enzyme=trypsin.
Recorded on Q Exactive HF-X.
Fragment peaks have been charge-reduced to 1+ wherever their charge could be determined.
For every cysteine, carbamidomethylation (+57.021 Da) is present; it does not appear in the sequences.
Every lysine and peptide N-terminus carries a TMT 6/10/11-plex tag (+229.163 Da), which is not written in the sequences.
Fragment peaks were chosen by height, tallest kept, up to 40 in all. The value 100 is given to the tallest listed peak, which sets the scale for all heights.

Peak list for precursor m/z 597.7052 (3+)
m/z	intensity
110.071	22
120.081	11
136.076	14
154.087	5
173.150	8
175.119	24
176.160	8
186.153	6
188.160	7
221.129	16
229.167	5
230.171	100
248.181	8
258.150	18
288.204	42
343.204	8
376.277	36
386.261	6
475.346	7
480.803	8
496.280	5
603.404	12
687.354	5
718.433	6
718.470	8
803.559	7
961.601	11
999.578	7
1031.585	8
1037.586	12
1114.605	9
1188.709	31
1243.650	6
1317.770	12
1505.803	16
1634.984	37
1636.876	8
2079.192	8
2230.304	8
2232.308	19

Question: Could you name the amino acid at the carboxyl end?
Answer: That is lysine (K).

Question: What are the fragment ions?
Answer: y1 +K at 376.28; y2 +V at 475.35; y3 +Q at 603.40; y4 +D at 718.43; b2 +MK at 718.47; b4^2 +IE at 480.80; b6 +LD at 1188.71; a3 at 803.56; cleaved tag at 230.17

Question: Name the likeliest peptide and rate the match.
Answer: MKIELDQVK, confident

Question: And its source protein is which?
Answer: Coiled-coil domain-containing protein 90B, mitochondrial (CCDC90B, Q9GZT6), residues 144 to 152.

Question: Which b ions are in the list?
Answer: b2, b4 and b6.